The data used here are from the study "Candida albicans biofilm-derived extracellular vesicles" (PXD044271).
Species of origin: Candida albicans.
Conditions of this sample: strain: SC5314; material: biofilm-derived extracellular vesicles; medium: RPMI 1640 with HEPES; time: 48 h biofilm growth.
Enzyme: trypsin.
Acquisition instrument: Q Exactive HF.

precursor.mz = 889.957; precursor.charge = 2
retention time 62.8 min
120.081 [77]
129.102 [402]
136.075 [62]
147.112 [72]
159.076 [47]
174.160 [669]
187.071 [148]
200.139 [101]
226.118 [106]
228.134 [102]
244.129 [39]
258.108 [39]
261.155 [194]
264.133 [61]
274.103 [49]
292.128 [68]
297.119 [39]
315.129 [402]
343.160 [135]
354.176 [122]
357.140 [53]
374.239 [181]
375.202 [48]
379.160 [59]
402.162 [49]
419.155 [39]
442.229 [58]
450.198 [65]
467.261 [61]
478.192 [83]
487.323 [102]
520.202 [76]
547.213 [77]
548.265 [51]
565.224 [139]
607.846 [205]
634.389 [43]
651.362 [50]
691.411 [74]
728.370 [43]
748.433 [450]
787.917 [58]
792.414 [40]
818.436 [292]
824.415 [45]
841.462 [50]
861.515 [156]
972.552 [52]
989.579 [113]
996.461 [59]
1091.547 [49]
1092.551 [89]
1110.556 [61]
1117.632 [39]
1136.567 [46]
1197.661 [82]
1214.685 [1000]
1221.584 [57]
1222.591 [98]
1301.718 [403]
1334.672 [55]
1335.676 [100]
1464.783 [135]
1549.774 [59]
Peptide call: GEQYSPQQIGGFILNK [confident]
Chemical formula: C80H123N21O25
Matched intensity: 71%
Bonds covered: 14 of 15
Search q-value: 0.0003
Protein match: Heat shock protein SSC1, mitochondrial (SSC1, P83784)
Protein positions: 136-151
Species: Candida albicans
Measured neutral mass: 1777.899 Da
Labelled peaks: 147.112 y1, 261.155 y2, 374.239 y3, 487.323 y4, 634.389 y5, 691.411 y6, 748.433 y7, 861.515 y8, 989.579 y9, 1117.632 y10, 1214.685 y11, 607.846 y11^2, 1301.718 y12, 651.362 y12^2, 1464.783 y13, 187.071 b2, 315.129 b3, 478.192 b4, 565.224 b5, 129.102 y1-18, 244.129 y2-17, 972.552 y9-17, 1197.661 y11-17, 787.917 y14-18^2, 297.119 b3-18, 547.213 b5-18, 159.076 a2, 450.198 a4, 200.139 LN-28 internal, 226.118 PQ internal, 228.134 LN internal, 258.108 EQ internal, 264.133 QY-28 internal, 292.128 QY internal, 354.176 PQQ internal, 375.202 IGGF internal, 379.160 QYS internal, 467.261 PQQI internal, 120.081 F immonium, 136.075 Y immonium